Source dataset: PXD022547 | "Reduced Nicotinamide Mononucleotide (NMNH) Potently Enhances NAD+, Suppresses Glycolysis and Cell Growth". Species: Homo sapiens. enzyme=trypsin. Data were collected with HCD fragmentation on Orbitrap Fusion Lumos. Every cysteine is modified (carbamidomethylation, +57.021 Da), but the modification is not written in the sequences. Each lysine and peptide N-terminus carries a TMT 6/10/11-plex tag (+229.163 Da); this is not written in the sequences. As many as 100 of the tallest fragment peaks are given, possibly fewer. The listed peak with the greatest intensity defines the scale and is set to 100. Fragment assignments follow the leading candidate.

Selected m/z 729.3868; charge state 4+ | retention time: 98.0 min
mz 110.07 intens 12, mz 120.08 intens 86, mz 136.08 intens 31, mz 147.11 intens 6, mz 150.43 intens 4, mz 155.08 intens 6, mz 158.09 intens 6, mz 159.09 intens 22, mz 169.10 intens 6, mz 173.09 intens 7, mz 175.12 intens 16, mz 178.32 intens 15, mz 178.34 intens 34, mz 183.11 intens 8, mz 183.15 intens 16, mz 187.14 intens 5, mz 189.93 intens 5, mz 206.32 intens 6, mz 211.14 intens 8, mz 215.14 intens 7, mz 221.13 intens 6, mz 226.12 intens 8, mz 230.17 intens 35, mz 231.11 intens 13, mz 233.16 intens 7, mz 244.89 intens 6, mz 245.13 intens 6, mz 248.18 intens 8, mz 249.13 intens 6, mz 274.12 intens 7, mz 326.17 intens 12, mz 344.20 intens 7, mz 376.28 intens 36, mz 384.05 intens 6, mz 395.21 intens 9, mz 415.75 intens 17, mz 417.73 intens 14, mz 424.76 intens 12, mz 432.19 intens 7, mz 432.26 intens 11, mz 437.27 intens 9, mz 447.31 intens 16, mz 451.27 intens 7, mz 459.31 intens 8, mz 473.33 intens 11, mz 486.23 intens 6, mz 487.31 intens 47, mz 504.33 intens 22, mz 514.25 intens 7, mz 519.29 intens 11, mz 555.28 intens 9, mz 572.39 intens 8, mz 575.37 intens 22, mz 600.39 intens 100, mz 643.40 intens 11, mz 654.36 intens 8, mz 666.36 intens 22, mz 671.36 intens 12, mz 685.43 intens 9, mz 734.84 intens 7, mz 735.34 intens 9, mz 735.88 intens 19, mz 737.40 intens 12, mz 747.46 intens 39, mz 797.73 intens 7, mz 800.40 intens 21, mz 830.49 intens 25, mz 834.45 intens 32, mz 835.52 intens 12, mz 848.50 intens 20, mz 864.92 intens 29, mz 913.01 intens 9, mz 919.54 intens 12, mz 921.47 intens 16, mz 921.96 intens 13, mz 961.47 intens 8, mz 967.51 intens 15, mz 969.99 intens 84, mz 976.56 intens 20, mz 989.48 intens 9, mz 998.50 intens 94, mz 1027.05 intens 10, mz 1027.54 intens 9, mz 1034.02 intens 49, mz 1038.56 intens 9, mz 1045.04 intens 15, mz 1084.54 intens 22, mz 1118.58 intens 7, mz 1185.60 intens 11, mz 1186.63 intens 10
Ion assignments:
175.12 y(1)
432.26 y(4)
519.29 y(5)
666.36 y(6)
737.40 y(7)
834.45 y(8)
417.73 y(8)²⁺
1185.60 y(11)
671.36 y(12)²⁺
735.88 y(13)²⁺
800.40 y(14)²⁺
864.92 y(15)²⁺
921.47 y(16)²⁺
969.99 y(17)²⁺
998.50 y(18)²⁺
1034.02 y(19)²⁺
1084.54 y(20)²⁺
487.31 b(3)
600.39 b(4)
747.46 b(5)
848.50 b(6)
919.54 b(7)
976.56 b(8)
967.51 b(16)²⁺
158.09 y(1)-NH3
245.13 y(2)-NH3
961.47 y(17)-NH3²⁺
989.48 y(18)-H2O²⁺
830.49 b(6)-H2O
459.31 a(3)
155.08 GP internal
169.10 PA internal
173.09 TA internal
183.15 PL-CO internal
211.14 PL internal
221.13 FT-CO internal
226.12 AGP internal
231.11 FT-H2O internal
249.13 FT internal
120.08 Imm-F
230.17 tag ion
Putative peptide: GSLLFTAGPLEEERFGFPAFSGISR (99%)
Formula: C132[13C]4H205N32[15N]O38
Monoisotopic mass: 2913.5228 Da
Precursor error: -1.6 ppm
Bonds covered: 19 of 24
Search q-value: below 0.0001
Protein match: Biliverdin reductase A (BLVRA, P53004)
Protein positions: 148-172
Species: Homo sapiens
Neutral mass: 2913.518 Da
Residues whose order the peaks leave open: G1-L3, F15-G16, G22-S24